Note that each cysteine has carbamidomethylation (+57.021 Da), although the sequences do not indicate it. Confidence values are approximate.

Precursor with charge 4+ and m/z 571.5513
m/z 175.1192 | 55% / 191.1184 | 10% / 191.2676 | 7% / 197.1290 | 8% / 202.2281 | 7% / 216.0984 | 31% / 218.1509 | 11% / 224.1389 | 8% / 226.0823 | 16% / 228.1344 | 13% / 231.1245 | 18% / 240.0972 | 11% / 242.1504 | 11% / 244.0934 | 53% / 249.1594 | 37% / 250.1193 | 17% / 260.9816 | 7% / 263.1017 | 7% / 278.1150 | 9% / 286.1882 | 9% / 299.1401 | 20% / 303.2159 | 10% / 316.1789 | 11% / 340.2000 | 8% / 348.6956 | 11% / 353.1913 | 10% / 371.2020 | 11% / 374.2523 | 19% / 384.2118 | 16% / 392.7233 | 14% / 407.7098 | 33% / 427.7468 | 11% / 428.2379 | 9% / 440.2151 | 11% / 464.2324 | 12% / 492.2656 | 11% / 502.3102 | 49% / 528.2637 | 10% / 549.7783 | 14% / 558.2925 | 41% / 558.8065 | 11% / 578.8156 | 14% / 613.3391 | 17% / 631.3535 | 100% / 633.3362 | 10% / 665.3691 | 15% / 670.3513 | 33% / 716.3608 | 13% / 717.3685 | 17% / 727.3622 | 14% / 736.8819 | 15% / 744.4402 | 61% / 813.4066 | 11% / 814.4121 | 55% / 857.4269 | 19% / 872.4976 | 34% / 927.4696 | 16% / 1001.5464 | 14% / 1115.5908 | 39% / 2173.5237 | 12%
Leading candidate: LKHSQAFDQLNEQLEQAKR
Chance of being right: 99%
Could also be: nothing close
Molecular formula: C98H159N31O32
Calculated mass: 2282.1767 Da
Intensity explained: 61%
Backbone bonds with an ion: 12 of 18
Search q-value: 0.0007
Protein: Myosin-9 (LOC100380669, A0A1S3S3W2)
Residues: 1196-1214
Species: Salmo salar
Order not fixed by the main ion series: L1-A6, F7-D8
Identified fragments: y1 = 175.1192 | internal SQ = 216.0984 | internal LN = 228.1344 | internal QL = 242.1504 | internal DQ = 244.0934 | internal FD = 263.1017 | y2-NH3 = 286.1882 | y2 = 303.2159 | y5^2 = 316.1789 | internal KHS = 353.1913 | y3 = 374.2523 | y7-H2O^2 = 427.7468 | y7-NH3^2 = 428.2379 | b8^2 = 464.2324 | y8-H2O^2 = 492.2656 | y4 = 502.3102 | b9^2 = 528.2637 | y9-NH3^2 = 549.7783 | y9^2 = 558.2925 | y5-H2O = 613.3391 | y5 = 631.3535 | b6 = 665.3691 | y11-NH3^2 = 670.3513 | y12-H2O^2 = 727.3622 | y6 = 744.4402 | y7 = 872.4976 | b8 = 927.4696 | y8 = 1001.5464 | y9 = 1115.5908

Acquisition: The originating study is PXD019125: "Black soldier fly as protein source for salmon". Species sampled: Salmo salar. Sample conditions: material: skin mucus; time: 7 weeks of feeding. Protease: trypsin. Fragment spectra were generated by HCD and measured on Q Exactive.